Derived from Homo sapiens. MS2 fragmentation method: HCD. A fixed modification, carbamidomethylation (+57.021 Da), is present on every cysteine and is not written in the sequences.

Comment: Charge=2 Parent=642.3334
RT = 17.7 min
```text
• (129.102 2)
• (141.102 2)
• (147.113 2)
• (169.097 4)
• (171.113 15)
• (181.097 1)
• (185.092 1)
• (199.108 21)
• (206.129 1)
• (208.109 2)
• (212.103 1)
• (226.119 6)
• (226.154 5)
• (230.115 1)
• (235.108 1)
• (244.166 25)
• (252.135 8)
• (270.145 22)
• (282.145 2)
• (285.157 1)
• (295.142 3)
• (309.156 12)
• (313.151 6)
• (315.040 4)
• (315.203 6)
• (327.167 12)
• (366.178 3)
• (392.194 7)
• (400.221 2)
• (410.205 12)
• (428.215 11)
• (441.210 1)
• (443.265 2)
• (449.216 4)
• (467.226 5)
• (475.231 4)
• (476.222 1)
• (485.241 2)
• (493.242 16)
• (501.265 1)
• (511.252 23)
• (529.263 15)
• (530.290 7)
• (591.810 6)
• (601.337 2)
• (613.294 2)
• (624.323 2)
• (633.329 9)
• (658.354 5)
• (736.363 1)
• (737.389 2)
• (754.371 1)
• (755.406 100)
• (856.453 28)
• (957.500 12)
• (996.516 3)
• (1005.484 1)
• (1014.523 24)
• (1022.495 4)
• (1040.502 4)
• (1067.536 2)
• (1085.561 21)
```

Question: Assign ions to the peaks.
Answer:
y1-H2O+ 129.102
internal PA-CO 141.102
y1+ 147.113
internal PA 169.097
a2+ 171.113
b2-H2O+ 181.097
b2+ 199.108
internal AGT-H2O 212.103
internal PAG 226.119
y2-H2O+ 226.154
internal AGT 230.115
y2+ 244.166
b3-H2O+ 252.135
b3+ 270.145
b4-H2O+ 309.156
internal PGAS 313.151
y3+ 315.203
b4+ 327.167
a5+ 400.221
b5-H2O+ 410.205
b5+ 428.215
internal PGASQ 441.210
y4+ 443.265
a6+ 501.265
b6-H2O+ 511.252
b6+ 529.263
y5+ 530.290
y13++ 591.810
y6+ 601.337
parent-H2O++ 633.329
y7+ 658.354
b9-H2O+ 736.363
y8-H2O+ 737.389
b9+ 754.371
y8+ 755.406
y9+ 856.453
y10+ 957.500
y11-H2O+ 996.516
y11+ 1014.523
b12-H2O+ 1022.495
b12+ 1040.502
y12+ 1085.561

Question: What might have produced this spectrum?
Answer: TPAGTTPGASQAPK
P(correct): 99%
Other contenders: none

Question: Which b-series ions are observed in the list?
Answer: b2, b3, b4, b5, b6, b9 and b12.

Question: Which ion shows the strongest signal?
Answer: Ion: y8+. m/z: 755.406. Corresponds to the last 8 residues (PGASQAPK), charge 1+.

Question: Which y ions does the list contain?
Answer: y1, y2, y3, y4, y5, y6, y7, y8, y9, y10, y11, y12 and y13.